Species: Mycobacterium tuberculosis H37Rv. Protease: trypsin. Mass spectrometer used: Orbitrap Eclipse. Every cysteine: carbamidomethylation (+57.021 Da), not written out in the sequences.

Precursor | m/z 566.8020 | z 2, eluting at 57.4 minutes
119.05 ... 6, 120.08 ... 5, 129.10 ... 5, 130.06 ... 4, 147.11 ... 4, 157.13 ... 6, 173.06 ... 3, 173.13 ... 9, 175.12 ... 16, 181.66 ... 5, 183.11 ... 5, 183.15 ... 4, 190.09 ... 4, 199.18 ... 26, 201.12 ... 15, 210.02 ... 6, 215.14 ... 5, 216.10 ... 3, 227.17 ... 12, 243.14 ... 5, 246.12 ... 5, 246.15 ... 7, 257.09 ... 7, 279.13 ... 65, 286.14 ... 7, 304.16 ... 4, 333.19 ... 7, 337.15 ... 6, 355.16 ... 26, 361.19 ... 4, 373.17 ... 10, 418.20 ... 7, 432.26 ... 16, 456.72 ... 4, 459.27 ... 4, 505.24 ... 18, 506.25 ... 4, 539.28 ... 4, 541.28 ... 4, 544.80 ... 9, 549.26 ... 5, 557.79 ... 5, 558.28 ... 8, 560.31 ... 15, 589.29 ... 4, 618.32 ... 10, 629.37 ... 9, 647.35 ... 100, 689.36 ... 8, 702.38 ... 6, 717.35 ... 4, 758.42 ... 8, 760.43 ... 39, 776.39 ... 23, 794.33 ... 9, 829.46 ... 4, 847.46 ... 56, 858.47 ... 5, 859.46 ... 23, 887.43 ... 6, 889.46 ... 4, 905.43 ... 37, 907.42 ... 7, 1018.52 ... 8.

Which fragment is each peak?
647.35 -> y6, 847.46 -> y8, 760.43 -> y7, 355.16 -> b4-H2O, 175.12 -> y1, 432.26 -> y4, 201.12 -> internal-LS, 560.31 -> y5, 373.17 -> b4, 173.13 -> internal-LS-CO, 558.28 -> precursor-NH3++, 246.15 -> y2, 286.14 -> b3, 333.19 -> y3, 183.11 -> internal-LS-H2O, 557.79 -> precursor-H2O++, 829.46 -> y8-H2O, 216.10 -> internal-SQ, 173.06 -> b2

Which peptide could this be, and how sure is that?
GDLSISQVSAR [99%]

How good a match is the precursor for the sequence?
Calc. m/z 566.8015, error +0.9 ppm.

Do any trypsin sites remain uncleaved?
None were missed.

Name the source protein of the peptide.
Conserved protein (Rv0074, O53619), residues 2 to 12.

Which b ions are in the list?
b2, b3 and b4.